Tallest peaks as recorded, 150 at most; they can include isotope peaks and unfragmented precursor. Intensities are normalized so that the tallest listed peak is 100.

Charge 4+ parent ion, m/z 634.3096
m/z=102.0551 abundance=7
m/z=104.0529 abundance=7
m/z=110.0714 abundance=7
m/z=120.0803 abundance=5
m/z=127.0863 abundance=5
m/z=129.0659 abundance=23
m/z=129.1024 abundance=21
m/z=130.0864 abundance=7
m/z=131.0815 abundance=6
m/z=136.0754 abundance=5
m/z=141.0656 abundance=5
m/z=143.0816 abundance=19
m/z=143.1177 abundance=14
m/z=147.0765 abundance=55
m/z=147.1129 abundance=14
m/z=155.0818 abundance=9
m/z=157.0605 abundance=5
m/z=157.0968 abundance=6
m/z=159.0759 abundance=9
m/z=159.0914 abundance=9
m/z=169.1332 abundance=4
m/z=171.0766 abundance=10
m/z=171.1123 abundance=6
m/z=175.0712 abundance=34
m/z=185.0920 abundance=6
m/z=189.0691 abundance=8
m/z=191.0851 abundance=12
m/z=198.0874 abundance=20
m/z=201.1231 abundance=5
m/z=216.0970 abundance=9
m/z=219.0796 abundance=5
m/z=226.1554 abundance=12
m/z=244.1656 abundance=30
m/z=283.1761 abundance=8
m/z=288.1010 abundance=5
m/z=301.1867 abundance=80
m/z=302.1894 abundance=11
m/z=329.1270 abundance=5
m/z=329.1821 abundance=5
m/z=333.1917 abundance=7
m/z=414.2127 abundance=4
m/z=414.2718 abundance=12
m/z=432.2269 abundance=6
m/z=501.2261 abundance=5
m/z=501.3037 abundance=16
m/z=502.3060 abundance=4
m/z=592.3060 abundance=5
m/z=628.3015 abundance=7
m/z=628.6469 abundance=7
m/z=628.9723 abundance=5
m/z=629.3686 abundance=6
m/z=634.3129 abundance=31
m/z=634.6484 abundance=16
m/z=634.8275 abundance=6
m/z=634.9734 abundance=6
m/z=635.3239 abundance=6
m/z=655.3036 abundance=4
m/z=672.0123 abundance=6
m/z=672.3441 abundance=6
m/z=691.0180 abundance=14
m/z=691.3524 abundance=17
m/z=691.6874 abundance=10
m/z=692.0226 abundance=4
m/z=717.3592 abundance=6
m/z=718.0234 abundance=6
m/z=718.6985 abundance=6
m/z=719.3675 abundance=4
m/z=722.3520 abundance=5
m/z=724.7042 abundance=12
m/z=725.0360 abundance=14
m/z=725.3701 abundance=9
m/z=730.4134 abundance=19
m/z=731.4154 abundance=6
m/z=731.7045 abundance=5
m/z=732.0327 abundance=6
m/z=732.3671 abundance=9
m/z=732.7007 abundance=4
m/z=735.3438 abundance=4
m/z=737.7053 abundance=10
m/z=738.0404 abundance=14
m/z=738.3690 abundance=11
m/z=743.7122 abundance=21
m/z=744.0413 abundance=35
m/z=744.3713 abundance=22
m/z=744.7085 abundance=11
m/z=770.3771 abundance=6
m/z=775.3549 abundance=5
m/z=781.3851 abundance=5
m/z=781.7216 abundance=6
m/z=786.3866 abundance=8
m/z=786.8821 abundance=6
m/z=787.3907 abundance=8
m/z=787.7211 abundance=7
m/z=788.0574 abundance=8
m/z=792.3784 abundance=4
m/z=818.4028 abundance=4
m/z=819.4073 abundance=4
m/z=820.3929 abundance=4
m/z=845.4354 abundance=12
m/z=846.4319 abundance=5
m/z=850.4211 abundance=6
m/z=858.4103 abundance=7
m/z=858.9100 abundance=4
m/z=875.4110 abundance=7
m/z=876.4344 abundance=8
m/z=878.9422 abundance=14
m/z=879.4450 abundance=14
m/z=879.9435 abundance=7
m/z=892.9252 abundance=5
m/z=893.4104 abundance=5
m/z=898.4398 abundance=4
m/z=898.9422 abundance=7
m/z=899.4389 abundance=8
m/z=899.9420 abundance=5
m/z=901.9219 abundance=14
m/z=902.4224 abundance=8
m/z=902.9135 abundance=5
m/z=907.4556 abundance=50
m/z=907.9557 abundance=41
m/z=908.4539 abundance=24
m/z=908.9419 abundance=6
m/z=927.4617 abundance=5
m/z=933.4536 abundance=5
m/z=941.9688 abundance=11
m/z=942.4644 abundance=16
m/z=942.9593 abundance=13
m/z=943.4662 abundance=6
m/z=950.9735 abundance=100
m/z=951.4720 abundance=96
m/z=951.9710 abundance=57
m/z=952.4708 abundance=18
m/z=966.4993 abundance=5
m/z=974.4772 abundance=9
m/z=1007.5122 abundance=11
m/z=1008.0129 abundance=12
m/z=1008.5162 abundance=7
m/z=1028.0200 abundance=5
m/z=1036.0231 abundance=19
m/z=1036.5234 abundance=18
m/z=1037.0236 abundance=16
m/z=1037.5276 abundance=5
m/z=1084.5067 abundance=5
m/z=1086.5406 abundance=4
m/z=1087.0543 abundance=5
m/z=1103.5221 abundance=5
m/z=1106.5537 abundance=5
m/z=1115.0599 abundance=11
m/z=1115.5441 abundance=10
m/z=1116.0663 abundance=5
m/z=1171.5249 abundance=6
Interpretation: SSMGTGLSGGKRPSQEEDTQSIGPK
Match probability: 99%
Formula: C102H172N32O41S | Error: +0.6 ppm | Bond coverage: 19 of 24 | Order taken from the database: G10-K11, R12-Q15
Assigned peaks:
imm(E)	102.0551
imm(M)	104.0529
GP-CO internal	127.0863
y1-H2O+	129.1024
y1-NH3+	130.0864
GT-CO internal	131.0815
GT-H2O internal	141.0656
GL-CO internal	143.1177
a2+	147.0765
y1+	147.1129
GP internal	155.0818
b2-H2O+	157.0605
PS-CO internal	157.0968
GT internal	159.0759
GL internal	171.1123
b2+	175.0712
PS internal	185.0920
MG internal	189.0691
SM-CO internal	191.0851
SQ-H2O internal	198.0874
LS internal	201.1231
SQ internal	216.0970
SM internal	219.0796
y2-H2O+	226.1554
y2+	244.1656
y3-H2O+	283.1761
b3-H2O+	288.1010
y3+	301.1867
y3+ isotope	302.1894
QSI internal	329.1821
y8-H2O++	414.2127
y4+	414.2718
y5+	501.3037
y5+ isotope	502.3060
y6+	629.3686
precursor++++	634.3129
y19+++	672.0123
y19+++ isotope	672.3441
y20+++	691.0180
y20+++ isotope	691.3524
y20+++ 2nd isotope	691.6874
y20+++ 3rd isotope	692.0226
y21+++	724.7042
y21+++ isotope	725.0360
y21+++ 2nd isotope	725.3701
y7+	730.4134
y7+ isotope	731.4154
y22+++	743.7122
y22+++ isotope	744.0413
y22+++ 2nd isotope	744.3713
y22+++ 3rd isotope	744.7085
y14++	786.3866
y14++ isotope	786.8821
y23+++	787.3907
y23+++ isotope	787.7211
y23+++ 2nd isotope	788.0574
y8+	845.4354
y8+ isotope	846.4319
y16++	878.9422
y16++ isotope	879.4450
y16++ 2nd isotope	879.9435
y17-NH3++	898.9422
y17-NH3++ isotope	899.4389
y17-NH3++ 2nd isotope	899.9420
y17++	907.4556
y17++ isotope	907.9557
y17++ 2nd isotope	908.4539
y18-H2O++	941.9688
y18-NH3++	942.4644
y18-NH3++ isotope	942.9593
y18-NH3++ 2nd isotope	943.4662
y18++	950.9735
y18++ isotope	951.4720
y18++ 2nd isotope	951.9710
y18++ 3rd isotope	952.4708
y9+	974.4772
y19++	1007.5122
y19++ isotope	1008.0129
y19++ 2nd isotope	1008.5162
y20++	1036.0231
y20++ isotope	1036.5234
y20++ 2nd isotope	1037.0236
y20++ 3rd isotope	1037.5276
y21++	1086.5406
y10+	1103.5221
y22-NH3++	1106.5537
y22++	1115.0599

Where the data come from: Tandem mass spectra were obtained by HCD. These are synthetic peptides, not a digest.